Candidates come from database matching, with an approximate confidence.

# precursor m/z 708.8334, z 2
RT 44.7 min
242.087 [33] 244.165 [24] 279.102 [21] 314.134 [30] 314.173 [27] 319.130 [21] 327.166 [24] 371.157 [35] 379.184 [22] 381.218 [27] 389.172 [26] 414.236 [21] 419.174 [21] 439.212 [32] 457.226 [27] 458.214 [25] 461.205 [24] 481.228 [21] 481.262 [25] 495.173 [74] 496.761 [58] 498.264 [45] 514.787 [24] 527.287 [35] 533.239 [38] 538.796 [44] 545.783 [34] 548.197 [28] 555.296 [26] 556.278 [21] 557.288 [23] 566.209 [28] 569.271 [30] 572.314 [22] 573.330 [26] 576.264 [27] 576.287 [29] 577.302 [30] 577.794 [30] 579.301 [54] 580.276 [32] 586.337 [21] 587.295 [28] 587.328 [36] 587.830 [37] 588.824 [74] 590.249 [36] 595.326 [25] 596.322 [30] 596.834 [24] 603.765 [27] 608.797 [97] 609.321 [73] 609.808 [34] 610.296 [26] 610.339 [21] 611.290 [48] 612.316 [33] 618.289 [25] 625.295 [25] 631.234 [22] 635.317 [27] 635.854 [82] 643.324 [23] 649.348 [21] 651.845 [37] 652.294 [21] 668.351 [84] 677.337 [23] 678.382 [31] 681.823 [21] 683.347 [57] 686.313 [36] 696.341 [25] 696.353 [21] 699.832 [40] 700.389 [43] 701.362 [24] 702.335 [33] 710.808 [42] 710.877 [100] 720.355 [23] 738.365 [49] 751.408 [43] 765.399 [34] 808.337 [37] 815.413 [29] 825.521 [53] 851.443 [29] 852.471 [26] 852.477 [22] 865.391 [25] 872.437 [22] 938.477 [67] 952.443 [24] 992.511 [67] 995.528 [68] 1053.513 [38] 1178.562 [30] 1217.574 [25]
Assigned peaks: 481.228 is y4+ | 609.321 is y5+ +K | 738.365 is y6+ +E | 851.443 is y7+ +L | 938.477 is y8+ +S | 1053.513 is y9+ +D | 608.797 is y10++ +Y | 566.209 is b5+ | 808.337 is b7+ +LE | 533.239 is b9++ +KE | 1178.562 is b10+ +L | 618.289 is b11++ +G | 720.355 is y6-H2O+ | 548.197 is b5-H2O+ | 1217.574 is b11-H2O+ | 699.832 is precursor-H2O++
Match: AEYDSLEKELGY
Assignment confidence: 99%
Modified residues: none
Precursor mass error: +4.7 ppm
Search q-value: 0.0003
Residues the ladder does not order: A1-E2

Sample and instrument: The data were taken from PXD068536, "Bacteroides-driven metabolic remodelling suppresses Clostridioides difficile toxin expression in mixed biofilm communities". Sampled organism(s): Phocaeicola dorei CL02T00C15. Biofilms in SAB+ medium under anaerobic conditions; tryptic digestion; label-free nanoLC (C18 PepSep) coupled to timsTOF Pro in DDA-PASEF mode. Sample conditions: strain: CL02T00C15; medium: SAB+ broth. The peptides come from proteins digested with trypsin. Spectrometer: timsTOF Pro.